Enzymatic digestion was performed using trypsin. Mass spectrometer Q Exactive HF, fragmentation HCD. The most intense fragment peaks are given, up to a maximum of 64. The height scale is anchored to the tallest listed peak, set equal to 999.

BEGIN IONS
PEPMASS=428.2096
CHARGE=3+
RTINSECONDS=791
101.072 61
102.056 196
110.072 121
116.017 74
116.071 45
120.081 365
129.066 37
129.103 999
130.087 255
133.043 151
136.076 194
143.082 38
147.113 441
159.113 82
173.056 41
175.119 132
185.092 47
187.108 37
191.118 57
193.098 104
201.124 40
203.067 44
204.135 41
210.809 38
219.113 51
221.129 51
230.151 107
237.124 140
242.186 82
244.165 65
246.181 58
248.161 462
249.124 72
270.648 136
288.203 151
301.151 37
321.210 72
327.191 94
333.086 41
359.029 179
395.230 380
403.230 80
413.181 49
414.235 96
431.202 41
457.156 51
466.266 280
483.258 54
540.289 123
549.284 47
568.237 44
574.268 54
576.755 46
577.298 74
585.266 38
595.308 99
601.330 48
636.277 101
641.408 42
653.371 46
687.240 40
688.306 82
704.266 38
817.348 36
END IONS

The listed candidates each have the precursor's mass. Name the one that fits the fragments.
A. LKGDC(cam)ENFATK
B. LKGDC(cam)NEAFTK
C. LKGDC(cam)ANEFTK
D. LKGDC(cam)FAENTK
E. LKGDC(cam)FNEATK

Option B.

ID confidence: almost certain
Peak annotations: 147.113 = y1, 248.161 = y2, 395.230 = y3, 466.266 = y4, 595.308 = y5, 585.266 = y10(2+), 242.186 = b2, 414.235 = b4, 574.268 = b5, 688.306 = b6, 817.348 = b7, 129.103 = y1-18, 130.087 = y1-17, 230.151 = y2-18, 116.071 = y2-17(2+), 577.298 = y5-18, 576.755 = y10-17(2+), 301.151 = int(KGD), 333.086 = int(GDC(cam)), 102.056 = imm. E, 120.081 = imm. F, 133.043 = imm. C(cam)